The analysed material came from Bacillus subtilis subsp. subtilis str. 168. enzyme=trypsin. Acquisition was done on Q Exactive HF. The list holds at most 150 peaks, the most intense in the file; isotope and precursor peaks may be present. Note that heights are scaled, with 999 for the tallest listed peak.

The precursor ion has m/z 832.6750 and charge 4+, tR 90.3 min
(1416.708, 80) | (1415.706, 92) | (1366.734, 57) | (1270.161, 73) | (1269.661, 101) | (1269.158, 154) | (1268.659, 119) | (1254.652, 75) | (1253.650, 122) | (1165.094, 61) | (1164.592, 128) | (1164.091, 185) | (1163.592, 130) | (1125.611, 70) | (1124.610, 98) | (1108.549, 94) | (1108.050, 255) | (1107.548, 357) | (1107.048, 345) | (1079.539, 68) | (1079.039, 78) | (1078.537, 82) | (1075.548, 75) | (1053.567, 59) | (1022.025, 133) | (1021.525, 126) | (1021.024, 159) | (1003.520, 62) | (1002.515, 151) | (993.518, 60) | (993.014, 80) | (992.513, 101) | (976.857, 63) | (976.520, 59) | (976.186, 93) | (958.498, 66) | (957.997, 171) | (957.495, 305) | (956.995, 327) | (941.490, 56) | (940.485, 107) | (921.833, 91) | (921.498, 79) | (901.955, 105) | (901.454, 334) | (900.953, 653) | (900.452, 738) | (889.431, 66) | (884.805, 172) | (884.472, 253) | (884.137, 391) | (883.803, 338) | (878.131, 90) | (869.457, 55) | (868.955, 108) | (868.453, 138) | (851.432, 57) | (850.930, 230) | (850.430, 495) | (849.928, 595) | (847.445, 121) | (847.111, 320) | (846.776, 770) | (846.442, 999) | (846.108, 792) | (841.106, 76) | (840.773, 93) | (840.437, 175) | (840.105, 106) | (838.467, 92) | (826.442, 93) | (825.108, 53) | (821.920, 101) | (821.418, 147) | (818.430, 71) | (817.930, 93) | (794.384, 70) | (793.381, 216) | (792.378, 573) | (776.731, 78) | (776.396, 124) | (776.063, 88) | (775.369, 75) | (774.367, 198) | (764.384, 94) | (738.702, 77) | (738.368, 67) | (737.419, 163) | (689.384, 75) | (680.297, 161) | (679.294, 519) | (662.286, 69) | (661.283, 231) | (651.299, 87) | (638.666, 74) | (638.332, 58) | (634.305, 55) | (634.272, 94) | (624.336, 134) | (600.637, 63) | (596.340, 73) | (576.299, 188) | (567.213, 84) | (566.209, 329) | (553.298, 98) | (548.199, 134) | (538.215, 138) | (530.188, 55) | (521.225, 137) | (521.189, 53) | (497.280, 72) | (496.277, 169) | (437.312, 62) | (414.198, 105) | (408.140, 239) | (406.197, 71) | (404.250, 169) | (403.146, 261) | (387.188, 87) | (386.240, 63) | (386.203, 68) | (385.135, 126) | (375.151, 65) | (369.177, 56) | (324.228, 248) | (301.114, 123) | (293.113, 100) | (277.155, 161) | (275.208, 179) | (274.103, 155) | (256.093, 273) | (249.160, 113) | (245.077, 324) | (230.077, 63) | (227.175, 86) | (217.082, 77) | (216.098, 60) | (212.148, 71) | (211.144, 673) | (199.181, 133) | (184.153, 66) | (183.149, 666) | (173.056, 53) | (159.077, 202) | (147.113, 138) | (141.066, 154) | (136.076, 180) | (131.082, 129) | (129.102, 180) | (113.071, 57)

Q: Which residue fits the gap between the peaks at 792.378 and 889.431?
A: The step is 97.053; proline (P) has residue mass 97.053 and matches it.

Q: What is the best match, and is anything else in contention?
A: GTDEYIIPIIGDGALTGGM[Oxidation]ALEALNHIGDEKK
Reliability: very high, 99%

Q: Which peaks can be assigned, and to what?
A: y1 at 147.11, y2 at 275.21, y3 at 404.25, y5 at 576.30, y6 at 689.38, y7 at 826.44, y8 at 940.49, y9 at 1053.57, y10 at 1124.61, y11 at 1253.65, y12 at 1366.73, y15++ at 821.42, y16++ at 849.93, y17++ at 900.45, y17+++ at 600.64, y18++ at 957.00, y18+++ at 638.33, y19++ at 992.51, y20++ at 1021.02, y21++ at 1078.54, y22++ at 1107.05, y22+++ at 738.37, y23++ at 1163.59, y23+++ at 776.06, y25++ at 1268.66, y25+++ at 846.11, y26+++ at 883.80, y27+++ at 921.50, b2 at 159.08, b3 at 274.10, b4 at 403.15, b5 at 566.21, b6 at 679.29, b7 at 792.38, b8 at 889.43, b9 at 1002.52, b14 at 1415.71, y1-H2O at 129.10, y3-H2O at 386.24, y16-CH4SO++ at 817.93, y17-CH4SO++ at 868.45, b2-H2O at 141.07, b3-H2O at 256.09, b4-H2O at 385.14, b5-H2O at 548.20, b6-H2O at 661.28, b7-H2O at 774.37, a2 at 131.08, a4 at 375.15, a5 at 538.22, a6 at 651.30, a7 at 764.38, int GD at 173.06, int IP-CO at 183.15, int II-CO at 199.18, int IP at 211.14, int TGG at 216.10, int TD at 217.08, int II at 227.18, int GDG at 230.08, int DE at 245.08, int YI-CO at 249.16, int YI at 277.16, int EY at 293.11, int GDGA at 301.11, int IIP at 324.23, int EYI at 406.20, int DEY at 408.14, int IIPI at 437.31, int PIIGD at 496.28, int DEYI at 521.23, int PIIGDG at 553.30, Y immonium at 136.08, int IP-CO isotope at 184.15, int IP isotope at 212.15, int PIIGD isotope at 497.28, b5 isotope at 567.21, y18+++ isotope at 638.67, b6-H2O isotope at 662.29, b6 isotope at 680.30, y22+++ isotope at 738.70, b7-H2O isotope at 775.37, y23+++ isotope at 776.40, y23+++ 2nd isotope at 776.73, b7 isotope at 793.38, b7 2nd isotope at 794.38, y16-CH4SO++ isotope at 818.43, y15++ isotope at 821.92, y25+++ isotope at 846.44, y25+++ 2nd isotope at 846.78, y25+++ 3rd isotope at 847.11, y16++ isotope at 850.43, y16++ 2nd isotope at 850.93, y16++ 3rd isotope at 851.43, y17-CH4SO++ isotope at 868.96, y17-CH4SO++ 2nd isotope at 869.46, y26+++ isotope at 884.14, y26+++ 2nd isotope at 884.47, y26+++ 3rd isotope at 884.81, y17++ isotope at 900.95, y17++ 2nd isotope at 901.45, y17++ 3rd isotope at 901.96, y27+++ isotope at 921.83, y8 isotope at 941.49, y18++ isotope at 957.50, y18++ 2nd isotope at 958.00, y18++ 3rd isotope at 958.50, y19++ isotope at 993.01, y19++ 2nd isotope at 993.52, b9 isotope at 1003.52, y20++ isotope at 1021.53, y20++ 2nd isotope at 1022.03, y21++ isotope at 1079.04, y21++ 2nd isotope at 1079.54, y22++ isotope at 1107.55, y22++ 2nd isotope at 1108.05, y22++ 3rd isotope at 1108.55, y10 isotope at 1125.61, y23++ isotope at 1164.09, y23++ 2nd isotope at 1164.59, y23++ 3rd isotope at 1165.09, y11 isotope at 1254.65, y25++ isotope at 1269.16, y25++ 2nd isotope at 1269.66, y25++ 3rd isotope at 1270.16, b14 isotope at 1416.71

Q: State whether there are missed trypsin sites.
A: Total missed: 1 (after K31).